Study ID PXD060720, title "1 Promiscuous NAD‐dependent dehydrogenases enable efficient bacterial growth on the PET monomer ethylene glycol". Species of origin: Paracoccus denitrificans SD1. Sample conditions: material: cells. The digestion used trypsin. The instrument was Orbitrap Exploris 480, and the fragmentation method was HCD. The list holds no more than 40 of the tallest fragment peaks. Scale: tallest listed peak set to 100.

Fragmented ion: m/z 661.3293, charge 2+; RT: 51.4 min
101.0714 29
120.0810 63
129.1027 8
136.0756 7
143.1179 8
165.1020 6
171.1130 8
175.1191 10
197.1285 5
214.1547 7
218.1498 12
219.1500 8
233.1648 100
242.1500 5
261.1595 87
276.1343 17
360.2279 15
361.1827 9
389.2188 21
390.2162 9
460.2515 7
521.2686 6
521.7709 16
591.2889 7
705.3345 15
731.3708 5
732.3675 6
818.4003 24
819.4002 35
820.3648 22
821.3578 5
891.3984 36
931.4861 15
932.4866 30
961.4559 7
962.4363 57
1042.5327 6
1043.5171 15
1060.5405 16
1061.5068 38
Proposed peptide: LFVAAN(+0.98)NMVGER [0.95]
Monoisotopic mass: 1320.6496 Da
Explained intensity: 64%
Bond coverage: 9 of 11
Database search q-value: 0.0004
Protein match: Polysaccharide biosynthesis protein CapD (Pden_0093, A1AY66)
Position in protein: 145-156
Observed mass: 1320.644 Da
Residues the ladder does not order: L1-F2, G10-E11
Peak annotations: 120.08 is imm F; 143.12 is internal VA-28; 171.11 is internal VA; 175.12 is y1; 233.16 is a2; 242.15 is internal VAA; 261.16 is b2; 360.23 is b3; 361.18 is y3; 389.22 is internal FVAA; 460.25 is y4; 591.29 is y5; 705.33 is y6; 731.37 is b7; 820.36 is y7; 891.40 is y8; 962.44 is y9; 1061.51 is y10